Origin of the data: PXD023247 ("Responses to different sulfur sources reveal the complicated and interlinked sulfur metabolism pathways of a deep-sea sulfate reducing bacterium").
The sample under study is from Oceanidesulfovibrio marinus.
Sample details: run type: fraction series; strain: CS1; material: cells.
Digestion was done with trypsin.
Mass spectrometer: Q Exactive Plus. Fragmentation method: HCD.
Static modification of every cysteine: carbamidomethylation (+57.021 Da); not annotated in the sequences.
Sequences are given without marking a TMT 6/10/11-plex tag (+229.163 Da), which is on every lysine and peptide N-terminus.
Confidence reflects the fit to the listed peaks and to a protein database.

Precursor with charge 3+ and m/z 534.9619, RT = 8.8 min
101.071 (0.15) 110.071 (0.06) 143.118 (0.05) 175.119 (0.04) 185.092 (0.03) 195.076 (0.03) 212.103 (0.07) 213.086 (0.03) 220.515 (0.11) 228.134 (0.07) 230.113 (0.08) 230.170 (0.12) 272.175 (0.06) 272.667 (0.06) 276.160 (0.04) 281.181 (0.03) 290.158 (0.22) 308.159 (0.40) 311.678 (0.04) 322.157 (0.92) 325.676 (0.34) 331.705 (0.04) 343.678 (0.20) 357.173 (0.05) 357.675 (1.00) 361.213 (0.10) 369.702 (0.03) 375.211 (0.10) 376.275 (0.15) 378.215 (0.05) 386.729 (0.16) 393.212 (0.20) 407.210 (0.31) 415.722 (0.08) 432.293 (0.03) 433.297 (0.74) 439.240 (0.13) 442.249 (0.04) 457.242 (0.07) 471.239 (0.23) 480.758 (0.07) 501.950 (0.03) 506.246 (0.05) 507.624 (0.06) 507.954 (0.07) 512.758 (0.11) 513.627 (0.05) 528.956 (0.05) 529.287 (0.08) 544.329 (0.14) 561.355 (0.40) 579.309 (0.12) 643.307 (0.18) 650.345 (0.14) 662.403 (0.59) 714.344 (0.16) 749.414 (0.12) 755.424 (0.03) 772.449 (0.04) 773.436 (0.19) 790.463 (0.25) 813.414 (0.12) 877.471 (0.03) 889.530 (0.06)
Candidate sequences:
- M[Oxidation]EHAVQTQGK - very strong
Formula: C62[13C]8H117N17[15N]2O21S
Precursor error: +2.3 ppm
Bonds covered: 8 of 9
Marked peaks:
* 101.071 = immonium Q
* 110.071 = immonium H
* 212.103 = internal QT-H2O
* 228.134 = internal VQ
* 230.113 = internal QT
* 230.170 = tag ion
* 272.667 = y3-NH3++
* 281.181 = y3++
* 322.157 = b3++
* 331.705 = y4++
* 357.675 = b4++
* 376.275 = y1
* 386.729 = y5-H2O++
* 407.210 = b5++
* 433.297 = y2
* 442.249 = b2-CH4SO
* 457.242 = internal VQTQ
* 471.239 = b6++
* 506.246 = b2
* 512.758 = b7-H2O++
* 513.627 = parent-CH4SO+++
* 528.956 = parent-H2O+++
* 529.287 = parent-NH3+++
* 544.329 = y3-NH3
* 561.355 = y3
* 579.309 = b3-CH4SO
* 643.307 = b3
* 650.345 = b4-CH4SO
* 662.403 = y4
* 714.344 = b4
* 749.414 = b5-CH4SO
* 772.449 = y5-H2O
* 773.436 = y5-NH3
* 790.463 = y5
* 813.414 = b5
* 877.471 = b6-CH4SO
* 889.530 = y6